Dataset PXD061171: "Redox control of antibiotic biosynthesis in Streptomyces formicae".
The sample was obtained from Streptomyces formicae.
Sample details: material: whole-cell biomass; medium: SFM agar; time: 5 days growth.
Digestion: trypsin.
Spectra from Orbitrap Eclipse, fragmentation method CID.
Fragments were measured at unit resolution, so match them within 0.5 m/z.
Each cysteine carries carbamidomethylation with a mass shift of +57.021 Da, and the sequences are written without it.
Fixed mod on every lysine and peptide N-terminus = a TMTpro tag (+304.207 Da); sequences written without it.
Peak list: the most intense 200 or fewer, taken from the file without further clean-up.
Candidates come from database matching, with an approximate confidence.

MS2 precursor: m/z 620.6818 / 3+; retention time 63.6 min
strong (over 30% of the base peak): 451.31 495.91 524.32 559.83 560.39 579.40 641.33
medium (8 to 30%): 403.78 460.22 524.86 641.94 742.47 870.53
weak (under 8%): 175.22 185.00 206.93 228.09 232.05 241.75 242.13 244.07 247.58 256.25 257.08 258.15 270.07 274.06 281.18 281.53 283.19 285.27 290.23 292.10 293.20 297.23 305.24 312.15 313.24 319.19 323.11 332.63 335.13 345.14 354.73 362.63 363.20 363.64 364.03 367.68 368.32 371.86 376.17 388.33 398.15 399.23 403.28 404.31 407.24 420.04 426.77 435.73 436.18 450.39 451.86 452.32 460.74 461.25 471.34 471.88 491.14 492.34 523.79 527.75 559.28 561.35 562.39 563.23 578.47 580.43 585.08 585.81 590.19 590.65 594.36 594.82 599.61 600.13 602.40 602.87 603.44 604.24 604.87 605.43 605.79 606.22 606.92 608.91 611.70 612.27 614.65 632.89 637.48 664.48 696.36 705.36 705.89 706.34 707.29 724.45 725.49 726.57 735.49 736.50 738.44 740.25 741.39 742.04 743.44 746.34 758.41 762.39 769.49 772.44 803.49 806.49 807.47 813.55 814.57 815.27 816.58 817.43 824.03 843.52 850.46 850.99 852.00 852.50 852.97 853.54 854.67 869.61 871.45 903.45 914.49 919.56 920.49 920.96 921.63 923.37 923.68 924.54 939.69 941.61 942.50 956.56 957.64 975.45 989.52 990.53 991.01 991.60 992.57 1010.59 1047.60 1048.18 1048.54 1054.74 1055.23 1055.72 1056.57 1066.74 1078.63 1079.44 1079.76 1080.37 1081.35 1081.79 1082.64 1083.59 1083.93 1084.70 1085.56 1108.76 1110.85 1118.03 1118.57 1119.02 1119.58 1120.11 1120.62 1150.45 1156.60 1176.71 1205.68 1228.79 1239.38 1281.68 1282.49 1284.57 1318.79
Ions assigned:
| m/z | ion |
|---|---|
| 451.31 | y1 |
| 579.40 | y2 |
| 742.47 | y3 |
| 371.86 | y3(2+) |
| 813.55 | y4 |
| 870.53 | y5 |
| 435.73 | y5(2+) |
| 941.61 | y6 |
| 471.34 | y6(2+) |
| 806.49 | b6 |
| 403.78 | b6(2+) |
| 919.56 | b7 |
| 460.22 | b7(2+) |
| 990.53 | b8 |
| 495.91 | b8(2+) |
| 524.32 | b9(2+) |
| 1118.57 | b10 |
| 559.83 | b10(2+) |
| 641.33 | b11(2+) |
| 705.36 | b12(2+) |
| 562.39 | y2-NH3 |
| 725.49 | y3-NH3 |
| 853.54 | y5-NH3 |
| 563.23 | y2-NH3 13C |
| 580.43 | y2 13C |
| 726.57 | y3-NH3 13C |
| 743.44 | y3 13C |
| 807.47 | b6 13C |
| 814.57 | y4 13C |
| 854.67 | y5-NH3 13C |
| 871.45 | y5 13C |
| 920.49 | b7 13C |
| 942.50 | y6 13C |
Sequence: CAGAAALAGAYQK
Reliability: almost certain, 99%
Alternatives: none close
Modified residues: only the fixed ones | Bonds covered: 7 of 12 | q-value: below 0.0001 | Species: Streptomyces formicae | Order taken from the database: C1-A6